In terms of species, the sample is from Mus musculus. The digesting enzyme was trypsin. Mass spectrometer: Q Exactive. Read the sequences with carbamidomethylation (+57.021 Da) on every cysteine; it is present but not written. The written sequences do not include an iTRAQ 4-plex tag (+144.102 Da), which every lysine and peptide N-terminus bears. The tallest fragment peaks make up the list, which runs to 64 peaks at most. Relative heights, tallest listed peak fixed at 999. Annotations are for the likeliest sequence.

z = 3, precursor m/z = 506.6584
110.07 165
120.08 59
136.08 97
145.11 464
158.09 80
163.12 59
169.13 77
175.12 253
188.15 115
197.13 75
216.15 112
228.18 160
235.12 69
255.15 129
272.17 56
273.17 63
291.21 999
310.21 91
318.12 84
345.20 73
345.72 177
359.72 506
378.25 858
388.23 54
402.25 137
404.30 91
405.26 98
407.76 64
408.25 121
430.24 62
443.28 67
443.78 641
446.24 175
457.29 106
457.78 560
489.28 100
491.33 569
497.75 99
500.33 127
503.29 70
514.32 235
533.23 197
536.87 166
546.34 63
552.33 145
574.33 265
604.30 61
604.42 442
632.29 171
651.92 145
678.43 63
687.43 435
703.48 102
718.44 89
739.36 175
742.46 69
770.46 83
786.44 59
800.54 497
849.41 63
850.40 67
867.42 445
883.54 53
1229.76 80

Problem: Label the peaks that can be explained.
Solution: {"145.11": "tag ion", "169.13": "int. PV-CO", "188.15": "a1+", "197.13": "int. PV", "216.15": "b1+", "291.21": "y1+", "310.21": "int. PVL", "359.72": "b4++", "378.25": "y2+", "402.25": "int. EK", "408.25": "b5++", "446.24": "b3+", "457.78": "b6++", "491.33": "y3+", "503.29": "int. TEK", "514.32": "b7++", "536.87": "y7++", "604.42": "y4+", "651.92": "y9++", "703.48": "y5+", "718.44": "b4+", "800.54": "y6+"}

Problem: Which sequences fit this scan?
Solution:
* ATEKPVLLSK	99%

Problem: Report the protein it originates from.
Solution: Hypoxia up-regulated protein 1 (Hyou1, Q9JKR6), residues 880 to 889.

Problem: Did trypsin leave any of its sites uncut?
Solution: No, none.

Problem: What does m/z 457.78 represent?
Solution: Ion b6++ is the peak at m/z 457.78: the first 6 residues (ATEKPV), charge 2+.

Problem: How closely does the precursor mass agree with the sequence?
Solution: Taking 506.6591 as the calculated m/z, the error equals -1.3 ppm.